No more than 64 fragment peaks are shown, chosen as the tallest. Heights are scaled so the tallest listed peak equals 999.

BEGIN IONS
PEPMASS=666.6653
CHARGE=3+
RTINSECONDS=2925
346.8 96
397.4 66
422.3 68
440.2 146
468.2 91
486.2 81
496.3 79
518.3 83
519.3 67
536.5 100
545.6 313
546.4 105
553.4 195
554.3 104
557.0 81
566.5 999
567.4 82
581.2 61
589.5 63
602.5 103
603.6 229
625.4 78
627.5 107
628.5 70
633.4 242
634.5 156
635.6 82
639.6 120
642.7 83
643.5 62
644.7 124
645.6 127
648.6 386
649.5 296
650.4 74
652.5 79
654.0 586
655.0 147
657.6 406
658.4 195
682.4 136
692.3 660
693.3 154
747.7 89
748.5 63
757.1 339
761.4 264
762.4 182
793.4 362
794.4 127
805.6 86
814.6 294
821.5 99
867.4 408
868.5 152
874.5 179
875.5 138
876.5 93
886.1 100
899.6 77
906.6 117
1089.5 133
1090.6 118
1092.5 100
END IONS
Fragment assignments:
346.8 y6++
397.4 y7++
468.2 b5-H2O
486.2 b5
496.3 y4
566.5 y10++
603.6 b12++
654.0 b13++
682.4 b7
692.3 y6
693.3 y6 isotope
757.1 y14++
793.4 y7
794.4 y7 isotope
814.6 y15++
867.4 b9
868.5 b9 isotope
899.6 y17++
906.6 y8
1092.5 b11
Peptide candidates:
1. EAGIDPVGQPQITPVSM(ox)DK, probability 0.99
Elemental formula: C85H140N22O31S; Intensity explained: 46%; Cleavages seen: 9 of 18; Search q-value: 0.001; Neutral mass: 1996.974 Da; Stretches of unproven order: E1-A2, G3-I4, P6-V7, G8-Q9, P10-Q11, P14-V15, S16-K19

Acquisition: Protease for the digest: trypsin. Fragmentation was carried out by CID, with LTQ Orbitrap Velos as the instrument. The fragment scans are low resolution (about ±0.5 m/z).